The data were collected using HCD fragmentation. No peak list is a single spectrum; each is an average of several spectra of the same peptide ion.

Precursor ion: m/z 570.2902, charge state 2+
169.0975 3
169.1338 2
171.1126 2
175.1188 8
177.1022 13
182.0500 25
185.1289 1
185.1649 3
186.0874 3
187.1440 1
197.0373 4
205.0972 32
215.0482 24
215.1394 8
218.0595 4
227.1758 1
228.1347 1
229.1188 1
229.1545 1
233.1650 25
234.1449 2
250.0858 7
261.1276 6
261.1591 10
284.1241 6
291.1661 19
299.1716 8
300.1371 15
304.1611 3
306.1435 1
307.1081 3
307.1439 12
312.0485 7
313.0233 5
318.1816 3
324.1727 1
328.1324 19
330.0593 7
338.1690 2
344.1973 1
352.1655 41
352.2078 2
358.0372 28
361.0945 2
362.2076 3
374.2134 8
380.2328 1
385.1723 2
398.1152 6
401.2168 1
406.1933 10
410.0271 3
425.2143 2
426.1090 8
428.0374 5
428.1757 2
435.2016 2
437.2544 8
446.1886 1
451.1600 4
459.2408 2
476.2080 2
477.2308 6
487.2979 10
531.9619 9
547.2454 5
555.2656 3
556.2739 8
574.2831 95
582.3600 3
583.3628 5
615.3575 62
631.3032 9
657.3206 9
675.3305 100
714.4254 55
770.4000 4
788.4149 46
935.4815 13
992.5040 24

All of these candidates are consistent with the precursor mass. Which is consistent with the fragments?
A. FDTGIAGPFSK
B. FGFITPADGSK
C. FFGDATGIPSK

Option B. b and y ion matches: 2 for A, 12 for B and 4 for C.

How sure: 0.99
Fragment assignments:
ion	m/z
y(7)+	675.3305
y(6)+	574.2831
y(8)+	788.4149
b(3)+	352.1655
b(2)+	205.0972
int(FI-CO)	233.1650
y(10)+	992.5040
y(3)+	291.1661
y(9)+	935.4815
a(2)+	177.1022
y(4)+	406.1933
int(FI)	261.1591
y(7)-H2O+	657.3206
y(6)-H2O+	556.2739
int(IT)	215.1394
int(PAD)	284.1241
y(5)+	477.2308
y(8)-H2O+	770.4000
int(FIT)	362.2076
int(GFI)	318.1816
int(PA)	169.0975
int(PADGS)	428.1757
y(9)-H2O++	459.2408
y(7)++	338.1690
int(TPAD)	385.1723
y(2)+	234.1449
int(IT-CO)	187.1440
a(3)+	324.1727
int(FIT-H2O)	344.1973